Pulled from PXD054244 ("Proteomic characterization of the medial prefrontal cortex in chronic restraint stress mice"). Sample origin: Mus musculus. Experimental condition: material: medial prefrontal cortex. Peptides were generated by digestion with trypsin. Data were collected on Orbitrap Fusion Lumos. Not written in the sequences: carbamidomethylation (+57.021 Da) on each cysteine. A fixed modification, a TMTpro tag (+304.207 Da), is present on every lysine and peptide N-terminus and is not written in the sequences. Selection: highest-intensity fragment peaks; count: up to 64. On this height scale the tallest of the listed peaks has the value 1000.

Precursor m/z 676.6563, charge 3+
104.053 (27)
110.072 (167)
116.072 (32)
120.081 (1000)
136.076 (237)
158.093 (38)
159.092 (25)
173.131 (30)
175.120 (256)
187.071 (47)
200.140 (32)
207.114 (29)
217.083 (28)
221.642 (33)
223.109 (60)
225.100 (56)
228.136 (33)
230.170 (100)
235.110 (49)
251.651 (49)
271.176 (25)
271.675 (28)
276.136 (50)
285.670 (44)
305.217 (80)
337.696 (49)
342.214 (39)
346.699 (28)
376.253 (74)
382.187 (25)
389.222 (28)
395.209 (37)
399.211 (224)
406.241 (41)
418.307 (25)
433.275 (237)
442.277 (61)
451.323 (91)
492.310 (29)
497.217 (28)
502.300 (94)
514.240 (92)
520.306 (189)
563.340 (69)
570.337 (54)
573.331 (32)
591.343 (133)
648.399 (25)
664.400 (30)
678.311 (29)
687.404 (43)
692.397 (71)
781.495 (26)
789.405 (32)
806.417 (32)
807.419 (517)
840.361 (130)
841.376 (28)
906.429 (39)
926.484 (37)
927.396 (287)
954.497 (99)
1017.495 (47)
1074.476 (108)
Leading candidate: QSATDFFSYYDSHR
Assignment confidence: 0.99
Modifications: only the fixed ones | Formula: C85[13C]7H127N21[15N]2O29 | Monoisotopic mass: 2026.9346 Da | Error: +6.2 ppm | Share of listed intensity explained: 75% | Backbone bonds with an ion: 11 of 13 | Precursor neutral mass: 2026.947 Da
Fragment assignments: 110.07 = Imm-H, 120.08 = Imm-F, 136.08 = Imm-Y, 158.09 = y1-NH3, 175.12 = y1, 207.11 = int(FS-CO), 217.08 = int(TD), 225.10 = int(SH), 235.11 = int(FS), 305.22 = intact tag, 382.19 = y3-NH3, 399.21 = y3, 433.28 = b1, 492.31 = a2, 497.22 = y4-NH3, 502.30 = b2-H2O, 514.24 = y4, 520.31 = b2, 563.34 = a3, 573.33 = b3-H2O, 591.34 = b3, 664.40 = a4, 692.40 = b4, 789.41 = b5-H2O, 807.42 = b5, 840.36 = y6, 927.40 = y7, 954.50 = b6, 1074.48 = y8